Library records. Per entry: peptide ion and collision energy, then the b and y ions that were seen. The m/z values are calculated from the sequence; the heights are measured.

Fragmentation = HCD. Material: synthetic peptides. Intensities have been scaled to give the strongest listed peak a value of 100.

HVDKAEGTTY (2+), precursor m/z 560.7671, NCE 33
[182.081, 56] "y1"
[237.135, 86] "b2"
[283.129, 100] "y2"
[352.162, 19] "b3"
[369.182, 19] "b7++"
[419.706, 17] "b8++"
[470.230, 22] "b9++"
[480.257, 14] "b4"
[551.294, 22] "b5"
[641.278, 5] "y6"
[680.336, 34] "b6"
[737.358, 19] "b7"
[769.373, 6] "y7"
[838.405, 40] "b8"
[884.400, 54] "y8"
[939.453, 12] "b9"
[983.468, 35] "y9"

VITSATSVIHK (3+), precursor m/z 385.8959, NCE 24
[147.113, 23] "y1"
[213.160, 27] "b2"
[284.172, 8] "y2"
[342.706, 5] "y6++"
[378.224, 7] "y7++"
[397.256, 7] "y3"
[421.740, 17] "y8++"
[472.264, 100] "y9++"
[528.806, 24] "y10++"
[583.356, 12] "y5"
[684.404, 19] "y6"
[755.441, 18] "y7"
[842.473, 10] "y8"

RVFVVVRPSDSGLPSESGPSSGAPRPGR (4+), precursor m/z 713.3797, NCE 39
[165.100, 6] "y3++"
[175.119, 68] "y1"
[291.677, 6] "y5++"
[301.195, 11] "b5++"
[329.193, 57] "y3"
[355.706, 8] "y7++"
[399.222, 7] "y8++"
[428.779, 18] "b7++"
[480.239, 11] "y15+++"
[485.294, 7] "y4"
[491.265, 36] "y10++"
[502.314, 13] "b4"
[519.776, 28] "y11++"
[563.292, 57] "y12++"
[578.335, 100] "b10++"
[582.347, 13] "y5"
[601.382, 21] "b5"
[627.813, 10] "y13++"
[650.362, 47] "b12++"
[671.329, 23] "y14++"
[700.450, 12] "b6"
[706.904, 80] "b13++"
[710.406, 9] "y7"
[719.855, 68] "y15++"
[797.438, 8] "y8"
[798.946, 14] "b15++"
[848.424, 48] "y18++"
[863.468, 29] "b16++"
[884.470, 16] "y9"
[898.803, 11] "y27+++"
[906.984, 10] "b17++"
[935.495, 30] "b18++"
[997.980, 16] "y21++"
[1038.544, 16] "y11"

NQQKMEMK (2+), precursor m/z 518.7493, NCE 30
[147.113, 83] "y1"
[243.109, 56] "b2"
[278.153, 100] "y2"
[371.167, 26] "b3"
[397.699, 8] "y6++"
[407.196, 20] "y3"
[461.728, 22] "y7++"
[538.236, 49] "y4"
[630.303, 7] "b5"
[666.331, 57] "y5"
[759.345, 56] "b6"
[794.390, 65] "y6"
[890.386, 9] "b7"

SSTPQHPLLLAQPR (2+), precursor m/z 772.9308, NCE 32
[175.119, 2] "y1"
[272.172, 5] "y2"
[454.290, 3] "y8++"
[471.267, 6] "y4"
[501.230, 3] "b5"
[522.819, 16] "y9++"
[584.352, 7] "y5"
[635.375, 25] "y11++"
[638.289, 11] "b6"
[685.899, 4] "y12++"
[697.436, 6] "y6"
[810.520, 5] "y7"
[848.426, 2] "b8"
[907.572, 100] "y8"
[1044.631, 18] "y9"
[1074.594, 2] "b10"
[1145.631, 2] "b11"
[1172.690, 3] "y10"
[1269.743, 8] "y11"

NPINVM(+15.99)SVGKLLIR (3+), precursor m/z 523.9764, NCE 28
[175.119, 5] "y1"
[201.147, 1] "y3++"
[212.103, 11] "b2"
[257.689, 1] "y4++"
[288.203, 8] "y2"
[321.737, 2] "y5++"
[325.187, 18] "b3"
[350.247, 12] "y6++"
[399.782, 3] "y7++"
[401.287, 10] "y3"
[439.230, 2] "b4"
[443.298, 12] "y8++"
[514.371, 12] "y4"
[516.815, 35] "y9++"
[528.779, 1] "b10++"
[538.298, 2] "b5"
[566.350, 28] "y10++"
[585.321, 2] "b11++"
[623.371, 100] "y11++"
[641.863, 1] "b12++"
[642.466, 2] "y5"
[679.913, 46] "y12++"
[699.488, 15] "y6"
[728.439, 13] "y13++"
[772.366, 2] "b7"
[798.556, 1] "y7"
[871.434, 1] "b8"
[885.588, 4] "y8"
[1032.623, 2] "y9"

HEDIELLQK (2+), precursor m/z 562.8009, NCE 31
[147.113, 100] "y1"
[267.109, 77] "b2"
[275.171, 38] "y2"
[382.136, 17] "b3"
[388.255, 17] "y3"
[495.220, 20] "b4"
[501.340, 15] "y4"
[624.262, 61] "b5"
[737.346, 100] "b6"
[743.466, 12] "y6"
[850.430, 53] "b7"
[858.493, 46] "y7"
[978.489, 19] "b8"
[987.536, 47] "y8"

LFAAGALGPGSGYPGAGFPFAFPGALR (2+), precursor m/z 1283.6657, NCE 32
[175.119, 9] "y1"
[261.160, 12] "b2"
[288.203, 4] "y2"
[332.197, 16] "b3"
[359.240, 1] "y3"
[403.234, 3] "b4"
[416.262, 4] "y4"
[460.255, 13] "b5"
[513.314, 87] "y5"
[531.293, 34] "b6"
[644.377, 8] "b7"
[660.383, 26] "y6"
[701.398, 7] "b8"
[702.875, 8] "y14++"
[731.420, 11] "y7"
[784.406, 2] "y15++"
[798.451, 2] "b9"
[855.472, 2] "b10"
[878.488, 3] "y8"
[933.470, 12] "y19++"
[942.504, 2] "b11"
[961.981, 7] "y20++"
[975.541, 52] "y9"
[999.526, 2] "b12"
[1018.523, 1] "y21++"
[1122.609, 7] "y10"
[1162.589, 6] "b13"
[1179.631, 20] "y11"
[1250.668, 5] "y12"
[1307.690, 7] "y13"
[1387.700, 4] "b16"
[1404.742, 100] "y14"
[1567.806, 6] "y15"
[1624.827, 13] "y16"
[1711.859, 4] "y17"
[1768.881, 4] "y18"
[1865.933, 17] "y19"
[1922.955, 18] "y20"

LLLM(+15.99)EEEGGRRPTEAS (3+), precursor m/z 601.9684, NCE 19
[227.175, 24] "b2"
[340.259, 3] "b3"
[465.741, 2] "y9++"
[487.295, 1] "b4"
[530.263, 2] "y10++"
[594.784, 3] "y11++"
[659.305, 8] "y12++"
[732.823, 22] "y13++"
[745.380, 1] "b6"
[789.365, 100] "y14++"
[814.409, 1] "b14++"
[845.907, 12] "y15++"
[849.928, 3] "b15++"
[874.423, 1] "b7"

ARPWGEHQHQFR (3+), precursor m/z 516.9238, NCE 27
[175.119, 21] "y1"
[228.146, 21] "b2"
[294.156, 19] "y4++"
[322.187, 9] "y2"
[349.174, 27] "b6++"
[358.185, 15] "y5++"
[417.704, 58] "b7++"
[426.715, 61] "y6++"
[450.246, 27] "y3"
[481.733, 53] "b8++"
[491.236, 12] "y7++"
[550.263, 28] "b9++"
[587.305, 100] "y4"
[614.292, 13] "b10++"
[661.313, 89] "y10++"
[687.826, 11] "b11++"
[697.342, 52] "b6"
[715.363, 43] "y5"
[834.401, 39] "b7"
[962.459, 10] "b8"